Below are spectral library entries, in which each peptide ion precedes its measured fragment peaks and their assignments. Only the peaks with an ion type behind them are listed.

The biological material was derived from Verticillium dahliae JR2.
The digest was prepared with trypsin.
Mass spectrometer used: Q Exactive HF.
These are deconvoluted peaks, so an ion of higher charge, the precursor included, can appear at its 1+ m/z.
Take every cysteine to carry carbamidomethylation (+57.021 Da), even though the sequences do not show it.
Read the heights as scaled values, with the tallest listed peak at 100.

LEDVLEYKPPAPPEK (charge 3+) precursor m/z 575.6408
129.102 45 y1-H2O
130.087 12 y1-NH3
136.076 24 immonium Y
147.113 10 y1
187.108 18 y3++
215.104 16 int DV
215.139 55 a2
243.134 39 b2
245.077 15 int ED
292.166 14 int YK
328.186 8 int DVL
344.145 7 int EDV
358.161 24 b3
373.206 9 y3
429.232 6 a4
439.218 6 b4-H2O
457.233 11 b4
470.260 48 y4
634.848 6 y11++
638.349 9 y6
735.404 100 y7
741.896 7 y13++
863.492 9 y8
1026.566 11 y9
1155.605 17 y10
Confidence: 99%